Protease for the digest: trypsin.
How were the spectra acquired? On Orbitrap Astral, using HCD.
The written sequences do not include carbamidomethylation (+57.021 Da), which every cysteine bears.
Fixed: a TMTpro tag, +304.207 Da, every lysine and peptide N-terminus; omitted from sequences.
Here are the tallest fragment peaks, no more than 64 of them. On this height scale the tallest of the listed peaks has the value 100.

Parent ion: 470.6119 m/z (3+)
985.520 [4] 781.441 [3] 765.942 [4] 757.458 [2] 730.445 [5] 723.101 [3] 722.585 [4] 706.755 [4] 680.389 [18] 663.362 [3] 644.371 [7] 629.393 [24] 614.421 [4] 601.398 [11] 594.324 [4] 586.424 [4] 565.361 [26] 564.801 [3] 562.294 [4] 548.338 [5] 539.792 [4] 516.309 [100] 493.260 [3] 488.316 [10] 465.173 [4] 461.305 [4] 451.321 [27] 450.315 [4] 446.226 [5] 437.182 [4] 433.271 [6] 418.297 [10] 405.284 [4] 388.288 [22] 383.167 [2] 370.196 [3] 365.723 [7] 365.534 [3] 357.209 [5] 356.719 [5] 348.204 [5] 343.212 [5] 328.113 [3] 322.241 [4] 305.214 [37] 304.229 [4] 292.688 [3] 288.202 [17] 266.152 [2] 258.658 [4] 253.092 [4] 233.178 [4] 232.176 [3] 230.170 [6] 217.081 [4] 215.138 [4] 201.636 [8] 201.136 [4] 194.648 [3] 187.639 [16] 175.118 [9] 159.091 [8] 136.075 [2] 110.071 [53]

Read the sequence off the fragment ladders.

The 3+ precursor ion, m/z 470.6119, has neutral mass 1408.814 Da.

y series from the C-terminal end, starting value H2O + H+ (19.018):
y1 451.321: +432.303 = K(+304.21)
y2 565.361: +114.040 = N
y3 680.389: +115.028 = D
y4 781.441: +101.052 = T
From the last y ion up to MH+: 628.38 = residues not identified by this step

b-ion series, N-terminus onward, starting at 1.007 (a proton):
b2 516.309: +515.302 = a gap that could be N + P, after taking off the terminal +304.21
b3 629.393: +113.084 = L/I
b4 730.445: +101.052 = T
End of the b ladder to MH+ - H2O: 661.37 = residues not identified by this step

Reading, N- to C-terminus: [515.302]LTDNK (unresolved stretches are given as masses). L is written for L/I.

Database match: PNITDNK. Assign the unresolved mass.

515.302: (tmtpro)-PN, 515.303 by calculation
Whole peptide: calculated 1408.817 Da, measured 1408.814.

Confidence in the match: 0.99
Assignments:
b2 516.31
whole tag 305.21
y1 451.32
y2 565.36
b3 629.39
y3 680.39
a3 601.40
a2 488.32
b4 730.45
y2-NH3 548.34
y3-NH3 663.36
y4 781.44